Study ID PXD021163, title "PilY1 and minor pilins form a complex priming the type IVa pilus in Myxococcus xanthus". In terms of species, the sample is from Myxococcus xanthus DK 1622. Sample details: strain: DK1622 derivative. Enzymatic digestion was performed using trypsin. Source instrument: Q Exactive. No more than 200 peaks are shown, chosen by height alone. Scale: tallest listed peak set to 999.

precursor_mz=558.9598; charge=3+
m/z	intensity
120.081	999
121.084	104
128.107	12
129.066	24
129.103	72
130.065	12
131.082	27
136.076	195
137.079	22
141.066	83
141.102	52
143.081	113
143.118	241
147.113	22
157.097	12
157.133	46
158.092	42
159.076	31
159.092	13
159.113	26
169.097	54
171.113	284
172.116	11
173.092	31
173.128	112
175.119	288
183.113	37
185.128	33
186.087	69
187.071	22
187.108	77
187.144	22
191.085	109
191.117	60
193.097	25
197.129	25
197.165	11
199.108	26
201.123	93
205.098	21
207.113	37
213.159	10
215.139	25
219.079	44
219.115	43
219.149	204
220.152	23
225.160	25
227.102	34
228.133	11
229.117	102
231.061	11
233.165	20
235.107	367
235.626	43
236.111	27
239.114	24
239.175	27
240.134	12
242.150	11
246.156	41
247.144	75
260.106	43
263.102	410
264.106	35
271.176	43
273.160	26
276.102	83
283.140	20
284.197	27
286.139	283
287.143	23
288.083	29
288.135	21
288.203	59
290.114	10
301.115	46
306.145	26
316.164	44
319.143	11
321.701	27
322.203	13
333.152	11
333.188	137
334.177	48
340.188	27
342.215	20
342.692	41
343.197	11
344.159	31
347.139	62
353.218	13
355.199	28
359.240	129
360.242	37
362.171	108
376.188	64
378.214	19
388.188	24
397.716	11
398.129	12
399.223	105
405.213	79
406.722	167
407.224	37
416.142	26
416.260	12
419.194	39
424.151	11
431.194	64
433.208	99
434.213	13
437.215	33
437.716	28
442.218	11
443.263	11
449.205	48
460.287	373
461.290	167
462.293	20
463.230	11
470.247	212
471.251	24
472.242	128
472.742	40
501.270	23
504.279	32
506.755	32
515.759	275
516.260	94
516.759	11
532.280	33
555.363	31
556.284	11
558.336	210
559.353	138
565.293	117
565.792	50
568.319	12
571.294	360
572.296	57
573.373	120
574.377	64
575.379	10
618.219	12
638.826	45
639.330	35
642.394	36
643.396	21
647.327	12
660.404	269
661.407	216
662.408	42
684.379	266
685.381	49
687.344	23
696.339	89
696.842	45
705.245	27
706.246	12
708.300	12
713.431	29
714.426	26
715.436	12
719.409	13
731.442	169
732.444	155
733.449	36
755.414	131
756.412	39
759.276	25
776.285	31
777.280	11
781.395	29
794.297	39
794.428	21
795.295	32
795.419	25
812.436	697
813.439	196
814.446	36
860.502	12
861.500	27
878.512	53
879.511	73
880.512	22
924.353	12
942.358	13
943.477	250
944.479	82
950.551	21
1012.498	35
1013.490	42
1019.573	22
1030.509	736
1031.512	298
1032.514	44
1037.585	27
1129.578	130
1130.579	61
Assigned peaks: immonium F (120.081); immonium F isotope (121.084); internal GA (129.066); internal SA-CO (131.082); internal SA-H2O (141.066); a2 (143.118); internal AL-CO (157.133); y1-NH3 (158.092); internal SA (159.076); internal VS-CO (159.113); internal VS-H2O (169.097); b2 (171.113); b2 isotope (172.116); y1 (175.119); internal AL (185.128); internal VS (187.108); internal LT-CO (187.144); internal SM-CO (191.085); internal LT-H2O (197.129); internal ID-CO (201.123); internal LT (215.139); internal SM (219.079); internal FV-CO (219.149); internal FV-CO isotope (220.152); internal ID (229.117); internal DF-CO (235.107); y4(2+) (235.626); internal DF-CO isotope (236.111); internal TH (239.114); internal GAL (242.150); y2 (246.156); internal FV (247.144); internal MGA (260.106); internal DF (263.102); internal DF isotope (264.106); internal SMG (276.102); b3 (284.197); internal GID (286.139); internal GID isotope (287.143); y3-NH3 (316.164); y3 (333.188); y6-NH3(2+) (334.177); y6(2+) (342.692); internal GALT (343.197); internal SMGA (347.139); internal DFV (362.171); internal IDF (376.188); y7(2+) (378.214); y8-H2O(2+) (397.716); b4 (399.223); y8(2+) (406.722); y8(2+) isotope (407.224); internal GIDF (433.208); internal GIDF isotope (434.213); internal DFVS (449.205); y4 (470.247); y4 isotope (471.251); y9(2+) (472.242); y9(2+) isotope (472.742); y10-H2O(2+) (506.755); y10(2+) (515.759); y10(2+) isotope (516.260); y10(2+) 2nd isotope (516.759); y11-H2O(2+) (556.284); y11(2+) (565.293); y11(2+) isotope (565.792); y5 (571.294); y5 isotope (572.296); y12(2+) (638.826); y12(2+) isotope (639.330); y6 (684.379); y6 isotope (685.381); y13(2+) (696.339); y13(2+) isotope (696.842); y7 (755.414); y7 isotope (756.412); y15(2+) (781.395); y8-H2O (794.428); y8 (812.436); y8 isotope (813.439); y8 2nd isotope (814.446); y9 (943.477); y9 isotope (944.479); y10-H2O (1012.498); y10-NH3 (1013.490); y10 (1030.509); y10 isotope (1031.512); y10 2nd isotope (1032.514); y11 (1129.578); y11 isotope (1130.579)
Ranking:
1. LGIDFVSMGALTHSAR | very high
Elemental formula: C73H119N21O22S
Calculated monoisotopic mass: 1673.8559 Da
Mass error: +1.0 ppm
Bond coverage: 15 of 15
From protein: Probable nicotinate-nucleotide pyrophosphorylase [carboxylating] (nadC, Q1D3Z3)
Residues: 255-270
Observed mass: 1673.858 Da
Order taken from the database: none
Looks chimeric with: GGADDGYSAFASLTAIR/3 at m/z 557.94, with b3 (186.087); y2 (288.203); b4 (301.115); y3 (359.240); b5 (416.142); y4 (460.287); y5 (573.373); y6 (660.404); y7 (731.442); b9 (794.297); y8 (878.512)